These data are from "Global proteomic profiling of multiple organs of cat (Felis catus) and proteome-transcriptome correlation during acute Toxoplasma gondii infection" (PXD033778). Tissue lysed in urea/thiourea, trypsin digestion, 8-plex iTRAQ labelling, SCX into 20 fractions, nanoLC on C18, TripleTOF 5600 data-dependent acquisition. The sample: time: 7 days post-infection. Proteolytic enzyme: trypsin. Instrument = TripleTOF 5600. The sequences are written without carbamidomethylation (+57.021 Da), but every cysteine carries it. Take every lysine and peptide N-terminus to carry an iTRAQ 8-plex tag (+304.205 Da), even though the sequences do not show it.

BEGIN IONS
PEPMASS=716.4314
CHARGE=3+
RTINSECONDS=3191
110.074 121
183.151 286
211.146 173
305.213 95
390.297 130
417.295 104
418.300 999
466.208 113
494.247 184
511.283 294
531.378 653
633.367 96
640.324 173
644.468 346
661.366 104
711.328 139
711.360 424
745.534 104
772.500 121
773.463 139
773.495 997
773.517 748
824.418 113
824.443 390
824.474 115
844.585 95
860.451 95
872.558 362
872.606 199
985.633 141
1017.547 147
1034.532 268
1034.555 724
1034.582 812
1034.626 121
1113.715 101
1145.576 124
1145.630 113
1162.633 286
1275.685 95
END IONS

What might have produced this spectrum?
#1 ILIEVLQPLIAEHQAR, secure

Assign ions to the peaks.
{"418.300": "b1", "1034.582": "y9", "773.517": "b4", "531.378": "b2", "711.360": "y6", "824.443": "y7", "872.558": "b5", "644.468": "b3", "511.283": "y4", "1162.633": "y10", "183.151": "internal PL-28", "494.247": "y4-17", "640.324": "y5", "211.146": "internal PL", "1017.547": "y9-17", "390.297": "a1", "110.074": "H immonium", "466.208": "internal AEHQ", "1145.630": "y10-17", "1113.715": "b7", "305.213": "tag ion", "844.585": "a5"}

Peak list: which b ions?
b1, b2, b3, b4, b5 and b7.

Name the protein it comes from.
Tryptophan--tRNA ligase, cytoplasmic (WARS1, A0ABI7XNA1), residues 438 to 453.

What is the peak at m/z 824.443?
It is y7 at m/z 824.443: the last 7 residues (IAEHQAR), charge 1+.

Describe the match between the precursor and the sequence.
Calculated m/z: 716.4333; error: -2.7 ppm.